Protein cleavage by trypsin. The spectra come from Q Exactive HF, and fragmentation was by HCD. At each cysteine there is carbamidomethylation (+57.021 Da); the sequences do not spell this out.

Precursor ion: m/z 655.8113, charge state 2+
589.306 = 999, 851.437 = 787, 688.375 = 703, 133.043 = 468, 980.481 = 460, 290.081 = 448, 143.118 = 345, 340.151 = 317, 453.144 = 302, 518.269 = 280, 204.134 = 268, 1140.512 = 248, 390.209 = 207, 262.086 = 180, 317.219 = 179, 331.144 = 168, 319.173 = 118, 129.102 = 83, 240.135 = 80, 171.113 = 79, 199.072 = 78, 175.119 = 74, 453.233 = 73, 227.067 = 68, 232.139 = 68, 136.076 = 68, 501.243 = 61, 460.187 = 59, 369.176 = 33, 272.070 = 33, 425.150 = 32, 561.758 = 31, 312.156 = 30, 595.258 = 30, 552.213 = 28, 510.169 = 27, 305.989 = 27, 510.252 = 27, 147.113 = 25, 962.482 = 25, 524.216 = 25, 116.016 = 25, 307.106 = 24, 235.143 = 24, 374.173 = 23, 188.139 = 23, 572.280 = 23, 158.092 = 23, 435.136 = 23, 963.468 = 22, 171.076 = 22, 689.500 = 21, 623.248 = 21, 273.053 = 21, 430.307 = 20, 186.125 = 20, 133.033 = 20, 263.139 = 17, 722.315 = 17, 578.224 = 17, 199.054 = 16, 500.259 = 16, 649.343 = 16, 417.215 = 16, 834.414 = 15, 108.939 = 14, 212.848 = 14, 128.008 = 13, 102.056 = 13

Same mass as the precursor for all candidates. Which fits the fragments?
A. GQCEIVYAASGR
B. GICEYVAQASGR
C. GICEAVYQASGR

The answer is GICEYVAQASGR, option B.

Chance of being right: 99%
Peak labels:
Imm-E 102.056
Imm-C(cam) 133.043
Imm-Y 136.076
a2 143.118
y1-NH3 158.092
b2 171.113
y1 175.119
y2 232.139
YV-CO internal 235.143
CE-CO internal 262.086
YV internal 263.139
CE-H2O internal 272.070
CE internal 290.081
y3 319.173
b3 331.144
y4 390.209
y8-H2O++ 417.215
CEY-H2O internal 435.136
CEY internal 453.144
b4 460.187
y5-H2O 500.259
y5-NH3 501.243
y5 518.269
CEYV internal 552.213
y10-H2O++ 561.758
y6-NH3 572.280
y6 589.306
a5 595.258
b5 623.248
y7 688.375
b6 722.315
y8-NH3 834.414
y8 851.437
y9 980.481
y10 1140.512